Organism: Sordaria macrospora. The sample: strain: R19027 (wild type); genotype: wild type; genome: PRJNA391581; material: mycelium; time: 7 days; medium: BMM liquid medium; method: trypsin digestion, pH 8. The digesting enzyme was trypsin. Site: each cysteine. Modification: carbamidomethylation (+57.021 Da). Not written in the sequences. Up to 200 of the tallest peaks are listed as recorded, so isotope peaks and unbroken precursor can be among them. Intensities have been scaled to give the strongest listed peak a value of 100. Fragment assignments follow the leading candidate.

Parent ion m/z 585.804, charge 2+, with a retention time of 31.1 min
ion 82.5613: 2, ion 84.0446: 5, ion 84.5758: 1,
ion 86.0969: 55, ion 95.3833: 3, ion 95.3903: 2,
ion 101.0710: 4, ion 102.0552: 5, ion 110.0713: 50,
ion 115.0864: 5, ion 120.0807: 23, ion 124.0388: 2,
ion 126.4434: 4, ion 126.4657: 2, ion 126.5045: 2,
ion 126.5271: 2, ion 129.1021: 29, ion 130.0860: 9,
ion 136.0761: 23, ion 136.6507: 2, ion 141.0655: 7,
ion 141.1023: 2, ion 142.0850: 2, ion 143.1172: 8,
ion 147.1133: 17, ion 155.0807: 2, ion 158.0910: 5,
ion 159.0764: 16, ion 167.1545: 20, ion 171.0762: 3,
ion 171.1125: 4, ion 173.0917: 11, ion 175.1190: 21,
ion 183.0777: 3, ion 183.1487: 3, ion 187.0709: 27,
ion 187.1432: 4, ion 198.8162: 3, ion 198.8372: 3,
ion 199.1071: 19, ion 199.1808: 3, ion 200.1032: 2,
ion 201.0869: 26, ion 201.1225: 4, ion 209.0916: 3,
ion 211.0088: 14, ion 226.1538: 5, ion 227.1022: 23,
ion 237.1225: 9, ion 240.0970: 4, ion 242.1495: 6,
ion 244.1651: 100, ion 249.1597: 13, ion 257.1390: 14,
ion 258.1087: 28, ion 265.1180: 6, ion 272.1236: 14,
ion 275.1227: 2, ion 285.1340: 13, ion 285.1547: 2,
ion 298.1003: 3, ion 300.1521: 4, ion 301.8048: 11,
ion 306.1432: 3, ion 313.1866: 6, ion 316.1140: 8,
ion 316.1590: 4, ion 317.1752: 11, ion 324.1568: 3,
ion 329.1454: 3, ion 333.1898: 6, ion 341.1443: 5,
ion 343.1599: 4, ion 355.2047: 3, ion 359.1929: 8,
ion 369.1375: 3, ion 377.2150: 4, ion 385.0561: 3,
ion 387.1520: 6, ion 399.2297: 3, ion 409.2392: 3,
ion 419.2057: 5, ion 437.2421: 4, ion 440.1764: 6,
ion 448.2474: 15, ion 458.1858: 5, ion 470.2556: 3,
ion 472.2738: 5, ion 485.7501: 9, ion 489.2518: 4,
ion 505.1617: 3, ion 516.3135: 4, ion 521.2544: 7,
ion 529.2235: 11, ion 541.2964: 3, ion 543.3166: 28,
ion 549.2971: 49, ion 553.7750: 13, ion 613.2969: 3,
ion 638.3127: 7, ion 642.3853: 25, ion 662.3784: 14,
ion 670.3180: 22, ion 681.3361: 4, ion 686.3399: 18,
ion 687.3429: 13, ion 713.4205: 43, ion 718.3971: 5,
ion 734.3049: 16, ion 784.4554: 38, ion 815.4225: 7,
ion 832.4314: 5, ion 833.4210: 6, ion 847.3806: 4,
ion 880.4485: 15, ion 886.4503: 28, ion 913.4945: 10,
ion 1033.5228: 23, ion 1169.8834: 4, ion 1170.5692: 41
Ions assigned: y1 (147.1133), y2 (244.1651), y3 (359.1929), y4 (472.2738), y5 (543.3166), y6 (642.3853), y7 (713.4205), y8 (784.4554), y9 (913.4945), b2 (187.0709), b3 (258.1087), b4 (387.1520), b5 (458.1858), b6 (529.2235), y1-H2O (129.1021), y1-NH3 (130.0860), y2-H2O (226.1538), y6-NH3^2 (313.1866), y9-H2O^2 (448.2474), b3-H2O (240.0970), b4-H2O (369.1375), b5-H2O (440.1764), a2 (159.0764), internal AAV (242.1495), internal AEA (272.1236), internal DAE (316.1140), internal AEAA (343.1599), Imm-E-H2O (84.0446), Imm-L/I (86.0969), Imm-E (102.0552)
Top hit: ADAEAAVAIDPK
Probability: 99%
Close rivals: none close
Modifications: none | Calculated monoisotopic mass: 1169.5928 Da | Intensity explained: 41% | Backbone bonds with an ion: 10 of 11 | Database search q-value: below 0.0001 | Protein match: SGTA homodimerisation domain-containing protein (SMACR_03770, A0A8S8ZHQ7) | Organism: Sordaria macrospora